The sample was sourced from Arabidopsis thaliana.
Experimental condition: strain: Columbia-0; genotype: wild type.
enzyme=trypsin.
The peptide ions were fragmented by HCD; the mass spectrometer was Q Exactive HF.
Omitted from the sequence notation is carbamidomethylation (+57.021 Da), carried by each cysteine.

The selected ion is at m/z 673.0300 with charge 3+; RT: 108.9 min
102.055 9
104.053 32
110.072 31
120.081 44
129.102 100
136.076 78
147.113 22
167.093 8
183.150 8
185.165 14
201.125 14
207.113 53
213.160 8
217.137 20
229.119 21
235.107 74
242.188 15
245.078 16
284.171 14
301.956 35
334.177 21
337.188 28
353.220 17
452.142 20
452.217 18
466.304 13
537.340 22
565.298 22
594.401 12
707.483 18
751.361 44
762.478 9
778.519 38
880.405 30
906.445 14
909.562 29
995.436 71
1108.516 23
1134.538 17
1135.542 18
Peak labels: 129.102 -> y1-H2O; 995.436 -> y8; 751.361 -> y6; 778.519 -> b8; 104.053 -> imm M; 880.405 -> y7; 909.562 -> b9; 337.188 -> y2; 1108.516 -> y9; 565.298 -> y4; 147.113 -> y1; 537.340 -> int PLAALA; 452.217 -> y3; 707.483 -> b7; 353.220 -> int PLAA; 242.188 -> b2; 466.304 -> int PLAAL; 594.401 -> b6; 102.055 -> imm E
Best hit: IKPLAALAMIDEGELDW[Trp->Kynurenin]K
Assignment confidence: probable
PTMs: oxidation to kynurenine on W17
Calculated monoisotopic mass: 2016.0602 Da
Mass error: +4.0 ppm
Explained intensity: 51%
Precursor neutral mass: 2016.068 Da